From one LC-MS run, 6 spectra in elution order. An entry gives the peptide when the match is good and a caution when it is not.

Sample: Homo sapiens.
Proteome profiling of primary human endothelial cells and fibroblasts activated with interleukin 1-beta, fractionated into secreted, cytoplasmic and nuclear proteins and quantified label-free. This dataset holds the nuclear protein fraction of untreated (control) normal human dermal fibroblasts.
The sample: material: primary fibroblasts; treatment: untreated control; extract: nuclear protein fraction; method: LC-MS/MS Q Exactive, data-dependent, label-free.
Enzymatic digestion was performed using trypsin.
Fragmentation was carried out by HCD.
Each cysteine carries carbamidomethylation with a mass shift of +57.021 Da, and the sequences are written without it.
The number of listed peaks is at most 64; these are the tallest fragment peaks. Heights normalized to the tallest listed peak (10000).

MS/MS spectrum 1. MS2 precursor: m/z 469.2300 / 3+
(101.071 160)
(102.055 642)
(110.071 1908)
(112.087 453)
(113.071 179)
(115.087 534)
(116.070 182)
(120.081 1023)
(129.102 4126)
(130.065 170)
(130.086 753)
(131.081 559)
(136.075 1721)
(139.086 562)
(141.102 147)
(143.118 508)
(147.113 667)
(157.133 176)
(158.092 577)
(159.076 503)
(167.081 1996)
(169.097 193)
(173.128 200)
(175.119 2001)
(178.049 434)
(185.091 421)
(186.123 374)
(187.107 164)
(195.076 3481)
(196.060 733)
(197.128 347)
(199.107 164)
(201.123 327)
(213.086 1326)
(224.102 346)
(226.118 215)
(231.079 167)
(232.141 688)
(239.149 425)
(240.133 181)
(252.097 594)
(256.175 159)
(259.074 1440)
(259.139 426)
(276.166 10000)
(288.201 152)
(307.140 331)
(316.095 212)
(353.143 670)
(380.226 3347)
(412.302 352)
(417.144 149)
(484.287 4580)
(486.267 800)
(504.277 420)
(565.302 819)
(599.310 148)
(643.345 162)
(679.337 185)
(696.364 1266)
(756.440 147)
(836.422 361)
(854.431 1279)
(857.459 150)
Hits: {"EM[+15.9949]GTPDVRIDTR": "confident, 99%"}
Modified residues: oxidation on M2
Precursor mass error: +1.0 ppm
Explained intensity: 49%
Fragment assignments: 175.12 y1; 276.17 y2; 504.28 y4; 380.23 y6^2; 486.27 y8^2; 565.30 y10^2; 158.09 y1-17; 259.14 y2-17; 643.35 y5-17; 213.09 b2-64; 259.07 b2-18; 316.10 b3-18; 417.14 b4-18; 102.06 a1; 484.29 internal DVRI; 696.36 internal PDVRID; 112.09 immonium R-17

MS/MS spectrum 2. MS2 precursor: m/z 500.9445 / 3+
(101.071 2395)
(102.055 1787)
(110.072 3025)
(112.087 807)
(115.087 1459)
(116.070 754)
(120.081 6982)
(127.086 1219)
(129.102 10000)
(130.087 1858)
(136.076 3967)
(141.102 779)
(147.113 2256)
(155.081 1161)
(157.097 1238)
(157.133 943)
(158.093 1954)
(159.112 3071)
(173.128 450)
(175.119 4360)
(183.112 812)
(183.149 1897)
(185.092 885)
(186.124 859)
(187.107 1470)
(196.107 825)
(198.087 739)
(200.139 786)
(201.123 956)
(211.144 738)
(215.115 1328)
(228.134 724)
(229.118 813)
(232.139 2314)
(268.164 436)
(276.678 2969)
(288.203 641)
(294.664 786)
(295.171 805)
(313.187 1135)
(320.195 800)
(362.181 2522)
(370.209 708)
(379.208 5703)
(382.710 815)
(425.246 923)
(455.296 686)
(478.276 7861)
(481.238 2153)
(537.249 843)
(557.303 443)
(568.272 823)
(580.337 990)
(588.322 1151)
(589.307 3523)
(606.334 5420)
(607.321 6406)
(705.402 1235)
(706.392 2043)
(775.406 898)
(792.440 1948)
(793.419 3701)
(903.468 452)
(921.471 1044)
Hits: {"PSKGPLQ[+0.9840]SVQVFGR": "likely, 75%", "PSKGPLQSVQ[+0.9840]VFGR": "unlikely, 25%"}
Fragment assignments for the first candidate: 175.12 y1; 232.14 y2; 379.21 y3; 478.28 y4; 606.33 y5; 705.40 y6; 792.44 y7; 921.47 y8; 185.09 b2; 313.19 b3; 157.10 b3^2; 370.21 b4; 158.09 y1-17; 215.12 y2-17; 362.18 y3-17; 589.31 y5-17; 775.41 y7-17; 903.47 y8-18; 557.30 y10-18^2; 127.09 internal GP-28; 155.08 internal GP; 159.11 internal SV-28; 183.15 internal PL-28; 186.12 internal KG; 187.11 internal SV; 200.14 internal VQ-28; 211.14 internal PL; 228.13 internal VQ; 268.16 internal GPL; 101.07 immonium Q; 112.09 immonium R-17; 120.08 immonium F

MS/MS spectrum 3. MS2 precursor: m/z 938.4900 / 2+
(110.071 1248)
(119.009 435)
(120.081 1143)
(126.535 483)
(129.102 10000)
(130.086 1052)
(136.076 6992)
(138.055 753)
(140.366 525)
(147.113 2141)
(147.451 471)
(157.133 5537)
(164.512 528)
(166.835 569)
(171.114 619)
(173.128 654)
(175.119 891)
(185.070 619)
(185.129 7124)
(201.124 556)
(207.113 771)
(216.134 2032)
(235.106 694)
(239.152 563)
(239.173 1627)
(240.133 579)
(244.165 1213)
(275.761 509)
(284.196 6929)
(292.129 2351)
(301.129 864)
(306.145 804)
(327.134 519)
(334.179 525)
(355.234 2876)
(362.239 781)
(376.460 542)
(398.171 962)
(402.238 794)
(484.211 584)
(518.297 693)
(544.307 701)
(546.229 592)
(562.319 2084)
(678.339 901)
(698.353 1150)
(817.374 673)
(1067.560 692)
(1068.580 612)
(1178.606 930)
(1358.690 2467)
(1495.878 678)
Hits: {"ALVAYYQKYVDEASKK": "probable, 90%"}
Modified residues: none
Precursor mass error: -6.6 ppm
Explained intensity: 73%
Fragment assignments: 147.11 y1; 362.24 y3; 562.32 y5; 1067.56 y9; 1358.69 y11; 185.13 b2; 284.20 b3; 355.23 b4; 518.30 b5; 129.10 y1-18; 130.09 y1-17; 544.31 y5-18; 1178.61 y10-17; 157.13 a2; 171.11 internal VA; 207.11 internal AY-28; 216.13 internal SK; 235.11 internal AY; 292.13 internal YQ; 327.13 internal YY; 398.17 internal AYY; 136.08 immonium Y

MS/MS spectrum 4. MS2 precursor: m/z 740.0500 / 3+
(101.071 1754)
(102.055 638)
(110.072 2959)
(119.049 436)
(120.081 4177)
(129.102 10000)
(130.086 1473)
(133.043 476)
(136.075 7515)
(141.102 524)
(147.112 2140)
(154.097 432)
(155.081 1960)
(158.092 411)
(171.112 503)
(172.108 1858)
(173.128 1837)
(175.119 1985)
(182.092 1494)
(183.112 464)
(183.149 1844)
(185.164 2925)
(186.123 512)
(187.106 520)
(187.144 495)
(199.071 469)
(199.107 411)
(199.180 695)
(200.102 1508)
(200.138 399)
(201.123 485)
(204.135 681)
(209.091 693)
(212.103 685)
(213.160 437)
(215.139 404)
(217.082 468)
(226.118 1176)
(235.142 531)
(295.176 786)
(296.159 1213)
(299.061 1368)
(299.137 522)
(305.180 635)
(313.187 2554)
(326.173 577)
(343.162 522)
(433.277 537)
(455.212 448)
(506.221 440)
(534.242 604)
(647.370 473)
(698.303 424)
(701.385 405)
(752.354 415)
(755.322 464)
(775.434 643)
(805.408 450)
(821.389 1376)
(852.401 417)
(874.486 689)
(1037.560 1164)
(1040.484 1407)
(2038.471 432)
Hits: {"QAIPLDENEGIYVQDVKTGK at M+1": "likely, 70%", "QAIPLDEN[+0.9840]EGIYVQDVKTGK": "unlikely, 20%"}
Fragment assignments for the first candidate: 147.11 y1; 204.14 y2; 305.18 y3; 433.28 y4; 647.37 y6; 775.43 y7; 1037.56 y9; 200.10 b2; 313.19 b3; 129.10 y1-18; 130.09 y1-17; 186.12 y2-18; 187.11 y2-17; 182.09 b2-18; 295.18 b3-18; 296.16 b3-17; 101.07 a1; 172.11 a2; 343.16 internal VQD; 455.21 internal PLDE; 506.22 internal YVQD; 102.06 immonium E; 136.08 immonium Y

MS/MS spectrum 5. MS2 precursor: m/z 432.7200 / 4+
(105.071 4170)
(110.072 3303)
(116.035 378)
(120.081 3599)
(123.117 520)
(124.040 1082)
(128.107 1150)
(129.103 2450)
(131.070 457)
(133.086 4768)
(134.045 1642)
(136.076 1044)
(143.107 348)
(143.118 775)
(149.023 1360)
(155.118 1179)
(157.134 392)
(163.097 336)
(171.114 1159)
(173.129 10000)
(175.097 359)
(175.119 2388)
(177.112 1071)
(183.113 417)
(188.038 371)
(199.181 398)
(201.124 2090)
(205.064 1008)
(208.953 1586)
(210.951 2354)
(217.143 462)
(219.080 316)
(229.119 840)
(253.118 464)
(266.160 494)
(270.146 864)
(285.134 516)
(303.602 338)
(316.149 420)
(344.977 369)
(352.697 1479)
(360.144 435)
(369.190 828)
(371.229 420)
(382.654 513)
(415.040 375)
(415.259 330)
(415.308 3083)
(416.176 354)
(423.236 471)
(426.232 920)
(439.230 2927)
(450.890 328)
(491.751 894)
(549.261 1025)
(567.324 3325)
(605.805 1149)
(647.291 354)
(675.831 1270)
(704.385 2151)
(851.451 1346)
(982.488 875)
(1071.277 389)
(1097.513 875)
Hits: {"SIIGM[+15.9949]IDMFHKYTR": "confident, 99%"}
Modified residues: oxidation on M5
Precursor mass error: -1.5 ppm
Explained intensity: 54%
Fragment assignments: 175.12 y1; 439.23 y3; 567.32 y4; 704.39 y5; 352.70 y5^2; 851.45 y6; 426.23 y6^2; 982.49 y7; 491.75 y7^2; 1097.51 y8; 549.26 y8^2; 605.81 y9^2; 201.12 b2; 371.23 b4; 183.11 b2-18; 173.13 a2; 143.12 internal IG-28; 171.11 internal IG; 205.06 internal GM[+15.9949]; 229.12 internal ID; 266.16 internal HK; 285.13 internal FH; 416.18 internal MFH; 110.07 immonium H; 120.08 immonium F; 136.08 immonium Y

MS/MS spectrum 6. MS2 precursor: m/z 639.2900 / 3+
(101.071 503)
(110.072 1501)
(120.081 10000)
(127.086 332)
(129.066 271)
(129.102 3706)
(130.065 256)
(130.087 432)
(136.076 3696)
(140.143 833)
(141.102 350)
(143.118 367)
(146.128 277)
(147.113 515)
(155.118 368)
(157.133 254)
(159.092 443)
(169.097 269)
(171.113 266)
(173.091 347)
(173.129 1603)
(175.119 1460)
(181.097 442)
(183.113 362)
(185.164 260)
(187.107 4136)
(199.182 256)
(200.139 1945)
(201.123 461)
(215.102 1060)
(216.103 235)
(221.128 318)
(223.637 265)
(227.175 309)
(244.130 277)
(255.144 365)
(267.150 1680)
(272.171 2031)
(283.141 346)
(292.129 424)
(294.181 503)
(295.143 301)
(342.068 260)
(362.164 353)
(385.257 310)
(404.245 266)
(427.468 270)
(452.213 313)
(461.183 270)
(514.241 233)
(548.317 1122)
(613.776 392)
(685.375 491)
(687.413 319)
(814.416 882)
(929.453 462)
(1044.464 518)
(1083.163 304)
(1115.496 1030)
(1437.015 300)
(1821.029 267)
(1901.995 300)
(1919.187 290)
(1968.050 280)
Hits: {"DVFFYQ[+0.9840]ADDEHYIPR": "likely, 70%", "DVFFYQADDEHYIPR at M+1": "unlikely, 25%"}
Fragment assignments for the first candidate: 175.12 y1; 272.17 y2; 385.26 y3; 548.32 y4; 685.38 y5; 814.42 y6; 929.45 y7; 1044.46 y8; 1115.50 y9; 215.10 b2; 362.16 b3; 255.14 y2-17; 613.78 y10-18^2; 187.11 a2; 267.15 internal FF-28; 295.14 internal FF; 110.07 immonium H; 120.08 immonium F; 136.08 immonium Y